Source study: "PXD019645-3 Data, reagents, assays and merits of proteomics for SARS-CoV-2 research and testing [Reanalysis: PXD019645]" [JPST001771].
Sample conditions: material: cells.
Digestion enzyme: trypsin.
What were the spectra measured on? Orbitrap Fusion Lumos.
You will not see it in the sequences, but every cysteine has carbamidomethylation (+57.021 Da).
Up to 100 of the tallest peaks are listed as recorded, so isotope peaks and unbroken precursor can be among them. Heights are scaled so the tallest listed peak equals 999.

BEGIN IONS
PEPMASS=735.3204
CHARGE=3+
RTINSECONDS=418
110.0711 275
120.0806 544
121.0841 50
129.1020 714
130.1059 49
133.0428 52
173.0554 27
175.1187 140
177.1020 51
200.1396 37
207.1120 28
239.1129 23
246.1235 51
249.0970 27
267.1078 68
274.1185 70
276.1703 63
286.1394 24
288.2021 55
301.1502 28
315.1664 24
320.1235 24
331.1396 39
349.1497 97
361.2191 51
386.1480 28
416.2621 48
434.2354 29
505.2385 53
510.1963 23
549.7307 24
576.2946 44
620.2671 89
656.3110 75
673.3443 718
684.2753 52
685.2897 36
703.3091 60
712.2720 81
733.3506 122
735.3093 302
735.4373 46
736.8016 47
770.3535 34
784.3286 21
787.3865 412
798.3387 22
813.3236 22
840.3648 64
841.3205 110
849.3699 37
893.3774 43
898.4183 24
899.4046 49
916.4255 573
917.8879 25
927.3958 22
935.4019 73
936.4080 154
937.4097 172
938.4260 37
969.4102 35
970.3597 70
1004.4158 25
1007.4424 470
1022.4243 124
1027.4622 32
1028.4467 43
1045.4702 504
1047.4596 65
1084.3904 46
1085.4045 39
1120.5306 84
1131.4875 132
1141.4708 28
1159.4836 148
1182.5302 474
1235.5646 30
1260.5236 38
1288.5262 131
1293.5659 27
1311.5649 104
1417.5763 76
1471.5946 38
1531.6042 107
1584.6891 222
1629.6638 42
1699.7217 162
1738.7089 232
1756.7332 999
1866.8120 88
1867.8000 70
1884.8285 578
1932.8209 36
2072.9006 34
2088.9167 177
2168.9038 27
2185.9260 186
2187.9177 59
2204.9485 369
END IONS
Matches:
- DGFKGDLCEHEENPCQLR - 0.99
Modified residues: only the fixed ones
Calculated monoisotopic mass: 2202.9423 Da
Mass error: -1.3 ppm
Explained intensity: 70%
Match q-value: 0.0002
Measured neutral mass: 2202.939 Da
Stretches of unproven order: none
Peak annotations: 110.0711 imm H, 120.0806 imm F, 121.0841 imm F+i, 133.0428 imm C(cam), 173.0554 b2, 175.1187 y1, 239.1129 internal EH-CO, 249.0970 internal EH-H2O, 267.1078 internal EH, 276.1703 internal FK, 286.1394 internal GDL, 288.2021 y2, 301.1502 internal KGD, 320.1235 b3, 386.1480 internal PCQ, 416.2621 y3, 505.2385 b5, 510.1963 internal HEEN, 576.2946 y4, 620.2671 b6, 656.3110 y5-NH3, 673.3443 y5, 733.3506 b7, 770.3535 y6-NH3, 784.3286 y12-NH3^2, 787.3865 y6, 893.3774 b8, 898.4183 y7-H2O, 899.4046 y7-NH3, 916.4255 y7, 1004.4158 b9-H2O, 1007.4424 y16-H2O^2, 1022.4243 b9, 1027.4622 y8-H2O, 1028.4467 y8-NH3, 1045.4702 y8, 1131.4875 a10, 1141.4708 b10-H2O, 1159.4836 b10, 1182.5302 y9, 1260.5236 a11, 1288.5262 b11, 1293.5659 y10-H2O, 1311.5649 y10, 1417.5763 b12, 1471.5946 y11, 1531.6042 b13, 1584.6891 y12, 1699.7217 y13, 1738.7089 y14-H2O, 1756.7332 y14, 1866.8120 y15-H2O, 1867.8000 y15-H2O+i, 1884.8285 y15, 2088.9167 y17